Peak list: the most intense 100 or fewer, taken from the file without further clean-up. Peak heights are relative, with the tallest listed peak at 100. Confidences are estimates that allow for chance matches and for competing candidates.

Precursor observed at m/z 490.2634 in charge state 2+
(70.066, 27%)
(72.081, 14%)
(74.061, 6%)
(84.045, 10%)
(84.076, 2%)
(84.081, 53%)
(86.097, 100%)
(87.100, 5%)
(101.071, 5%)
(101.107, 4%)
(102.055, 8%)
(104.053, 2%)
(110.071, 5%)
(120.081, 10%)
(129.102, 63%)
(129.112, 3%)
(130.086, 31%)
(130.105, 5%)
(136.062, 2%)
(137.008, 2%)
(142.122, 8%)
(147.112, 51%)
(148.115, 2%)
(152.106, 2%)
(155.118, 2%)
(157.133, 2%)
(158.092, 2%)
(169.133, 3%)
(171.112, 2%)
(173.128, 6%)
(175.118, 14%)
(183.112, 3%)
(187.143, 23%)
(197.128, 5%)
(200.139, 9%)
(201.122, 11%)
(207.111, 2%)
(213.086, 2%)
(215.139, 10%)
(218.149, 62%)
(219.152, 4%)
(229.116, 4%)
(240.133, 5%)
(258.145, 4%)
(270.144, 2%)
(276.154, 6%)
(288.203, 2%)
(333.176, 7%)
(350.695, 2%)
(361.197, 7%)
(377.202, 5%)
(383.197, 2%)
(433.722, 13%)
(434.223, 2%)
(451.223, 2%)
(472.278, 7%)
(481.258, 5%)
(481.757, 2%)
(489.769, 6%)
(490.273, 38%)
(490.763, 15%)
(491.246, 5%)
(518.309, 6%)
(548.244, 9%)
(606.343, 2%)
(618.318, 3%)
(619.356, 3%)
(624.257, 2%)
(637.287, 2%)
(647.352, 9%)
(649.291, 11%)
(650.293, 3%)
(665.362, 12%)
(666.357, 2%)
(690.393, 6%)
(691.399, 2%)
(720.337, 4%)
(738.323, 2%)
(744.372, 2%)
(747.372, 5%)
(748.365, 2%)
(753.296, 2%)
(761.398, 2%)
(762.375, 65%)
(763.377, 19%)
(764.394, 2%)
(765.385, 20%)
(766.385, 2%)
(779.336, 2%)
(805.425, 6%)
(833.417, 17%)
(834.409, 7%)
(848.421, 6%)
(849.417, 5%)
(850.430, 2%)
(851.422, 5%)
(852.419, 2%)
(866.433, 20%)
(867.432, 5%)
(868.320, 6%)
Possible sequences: {"LTFREN[Deamidated]AK": 0.99}
Formula: C43H70N12O14; Calculated mass: 978.5134 Da; Mass error: -1.2 ppm; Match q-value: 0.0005; Order not fixed by the main ion series: none
Fragment ions: imm. L/I 86.10, b6 762.38, y1-H2O 129.10, y2 218.15, imm. K-NH3 84.08, y1 147.11, y1-NH3 130.09, a2 187.14, y6 765.39, y7 866.43, b6 iso1 763.38, b7 833.42, y7++ 433.72, y2-NH3 201.12, b2 215.14, imm. F 120.08, imm. E-H2O 84.05, internal FREN[Deamidated] 548.24, b5 647.35, y2-H2O 200.14, imm. E 102.06, y3 333.18, b4 518.31, y7-H2O 848.42, imm. T 74.06, y7 iso1 867.43, y1-H2O iso1 130.11, imm. L/I iso1 87.10, prec-H2O++ 481.26, y6-H2O 747.37, y7-H2O iso1 849.42, b2-H2O 197.13, imm. K 101.11, y2 iso1 219.15, imm. R 129.11, a5 619.36, y5 618.32, y6 iso1 766.39, prec-H2O++ iso1 481.76, y6-NH3 748.37, b6-H2O 744.37, y7++ iso1 434.22, y1 iso1 148.12, y6++ 383.20

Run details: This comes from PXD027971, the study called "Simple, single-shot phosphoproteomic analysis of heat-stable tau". Species listed for the study: Macaca mulatta and Rattus norvegicus. The sample: material: dorsolateral prefrontal cortex; time: 25.3 years of age; age group: aged; extract: heat-stable fraction, total lysate (unenriched). Protease for the digest: trypsin. Recorded on Q Exactive.